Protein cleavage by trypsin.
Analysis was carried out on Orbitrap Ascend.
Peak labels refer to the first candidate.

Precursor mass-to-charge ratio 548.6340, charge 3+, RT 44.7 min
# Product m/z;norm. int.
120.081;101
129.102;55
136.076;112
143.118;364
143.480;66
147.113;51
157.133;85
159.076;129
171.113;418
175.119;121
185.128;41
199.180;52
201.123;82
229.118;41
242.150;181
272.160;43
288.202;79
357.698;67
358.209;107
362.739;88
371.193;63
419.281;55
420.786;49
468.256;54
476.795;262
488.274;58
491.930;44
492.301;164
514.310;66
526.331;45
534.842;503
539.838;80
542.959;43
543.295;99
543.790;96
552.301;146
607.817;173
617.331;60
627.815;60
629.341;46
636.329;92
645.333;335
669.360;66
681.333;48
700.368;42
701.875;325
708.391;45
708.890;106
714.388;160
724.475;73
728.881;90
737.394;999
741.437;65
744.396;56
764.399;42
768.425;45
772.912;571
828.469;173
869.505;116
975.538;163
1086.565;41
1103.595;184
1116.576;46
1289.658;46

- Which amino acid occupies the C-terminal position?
  The residue is lysine (K).

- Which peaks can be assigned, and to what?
  147.11 -> y1; 358.21 -> y3; 514.31 -> y4; 741.44 -> y6; 828.47 -> y7; 975.54 -> y8; 488.27 -> y8++; 1103.60 -> y9; 552.30 -> y9++; 1289.66 -> y10; 645.33 -> y10++; 701.88 -> y11++; 468.26 -> y11+++; 737.39 -> y12++; 491.93 -> y12+++; 772.91 -> y13++; 171.11 -> b2; 242.15 -> b3; 669.36 -> b6; 129.10 -> y1-H2O; 1086.57 -> y9-NH3; 543.30 -> y9-H2O++; 543.79 -> y9-NH3++; 636.33 -> y10-H2O++; 728.88 -> y12-NH3++; 764.40 -> y13-NH3++; 143.12 -> a2; 542.96 -> prec-NH3+++; 157.13 -> int. AL-CO; 185.13 -> int. AL; 371.19 -> int. ALE[+57.0215]; 120.08 -> imm F

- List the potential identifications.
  {"VAALE[+57.0215]QFSNLRPNK": "probable"}